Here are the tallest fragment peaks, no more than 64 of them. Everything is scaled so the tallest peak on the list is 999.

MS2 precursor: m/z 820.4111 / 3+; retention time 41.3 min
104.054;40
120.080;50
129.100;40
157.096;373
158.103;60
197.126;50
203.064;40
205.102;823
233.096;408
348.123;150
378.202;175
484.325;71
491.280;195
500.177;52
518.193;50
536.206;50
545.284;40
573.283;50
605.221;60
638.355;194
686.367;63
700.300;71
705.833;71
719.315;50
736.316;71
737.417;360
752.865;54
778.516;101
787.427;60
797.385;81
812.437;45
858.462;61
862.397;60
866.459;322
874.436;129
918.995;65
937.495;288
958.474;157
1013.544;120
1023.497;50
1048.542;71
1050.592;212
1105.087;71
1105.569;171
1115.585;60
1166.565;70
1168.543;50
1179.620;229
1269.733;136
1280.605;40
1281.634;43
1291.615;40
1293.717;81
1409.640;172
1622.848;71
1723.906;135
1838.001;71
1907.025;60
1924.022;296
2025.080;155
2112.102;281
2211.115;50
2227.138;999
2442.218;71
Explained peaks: imm M (104.054), imm F (120.080), y1-H2O (129.100), internal DS (203.064), a2 (205.102), b2 (233.096), b3 (348.123), y4 (378.202), y5 (491.280), b5-H2O (518.193), b5 (536.206), b6-H2O (605.221), y6 (638.355), b7 (736.316), y7 (737.417), b14-H2O++ (752.865), b15++ (797.385), y8 (866.459), y17++ (918.995), y9 (937.495), y10 (1050.592), y21-NH3++ (1105.569), y11 (1179.620), b12 (1280.605), b13 (1409.640), y15 (1622.848), y16 (1723.906), y18-NH3 (1907.025), y18 (1924.022), y19 (2025.080), y20 (2112.102), y21 (2227.138)
Plausible peptides:
  TMDSTSLTSDKLELAEVFLSSGK	confident
PTMs: none
Calculated monoisotopic mass: 2458.2149 Da
Precursor error: -1.4 ppm
Intensity explained: 71%
Residues whose order the peaks leave open: T1-M2, S9-L12, S20-K23

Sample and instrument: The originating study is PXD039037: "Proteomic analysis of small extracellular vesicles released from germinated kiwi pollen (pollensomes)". Sampled organism(s): Actinidia chinensis. The digest was prepared with trypsin. Spectrometer: TripleTOF 6600.